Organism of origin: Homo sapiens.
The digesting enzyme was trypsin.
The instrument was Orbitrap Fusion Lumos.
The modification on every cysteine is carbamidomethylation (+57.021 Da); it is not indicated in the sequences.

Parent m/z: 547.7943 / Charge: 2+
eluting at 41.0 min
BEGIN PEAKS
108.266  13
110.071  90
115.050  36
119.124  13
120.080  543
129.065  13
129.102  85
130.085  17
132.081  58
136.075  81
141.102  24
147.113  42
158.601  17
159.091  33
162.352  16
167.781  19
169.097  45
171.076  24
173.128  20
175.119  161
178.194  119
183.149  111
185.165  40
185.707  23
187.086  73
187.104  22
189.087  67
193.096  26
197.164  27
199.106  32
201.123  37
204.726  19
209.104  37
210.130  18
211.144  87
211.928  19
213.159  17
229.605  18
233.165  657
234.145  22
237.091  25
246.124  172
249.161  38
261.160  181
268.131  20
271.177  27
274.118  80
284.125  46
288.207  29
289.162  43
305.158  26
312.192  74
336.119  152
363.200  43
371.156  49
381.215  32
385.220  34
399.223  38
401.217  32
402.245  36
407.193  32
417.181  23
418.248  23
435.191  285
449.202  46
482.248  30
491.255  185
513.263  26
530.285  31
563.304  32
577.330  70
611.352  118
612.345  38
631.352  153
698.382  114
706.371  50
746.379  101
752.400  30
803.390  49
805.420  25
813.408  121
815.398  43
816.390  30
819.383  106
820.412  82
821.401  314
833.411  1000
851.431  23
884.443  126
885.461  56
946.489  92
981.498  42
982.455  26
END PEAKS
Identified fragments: y1 +R (175.119); y3 +PE (401.217); y5 +PI (611.352); y6 +S (698.382); y7 +D (813.408); y8 +A (884.443); y9 +P (981.498); y9²⁺ (491.255); b2 +LP (211.144); y9-H2O²⁺ (482.248); a2 (183.149)
Proposed peptide: LPADSPIPER
Match confidence: very likely
Formula: C48H79N13O16
Calculated monoisotopic mass: 1093.5768 Da
Error: -2.5 ppm
Share of listed intensity explained: 15%
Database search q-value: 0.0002
Protein: Exostosin-2 (EXT2, Q93063)
Location: 71-80
Protein's organism: Homo sapiens
Order not fixed by the main ion series: P6-I7, P8-E9
Looks chimeric with: FLSDTQLNR/2 at m/z 547.28, with b2 (261.160); y2 (289.162); y3 (402.245); y5 (631.352); y6 (746.379); y7 (833.411); y8 (946.489)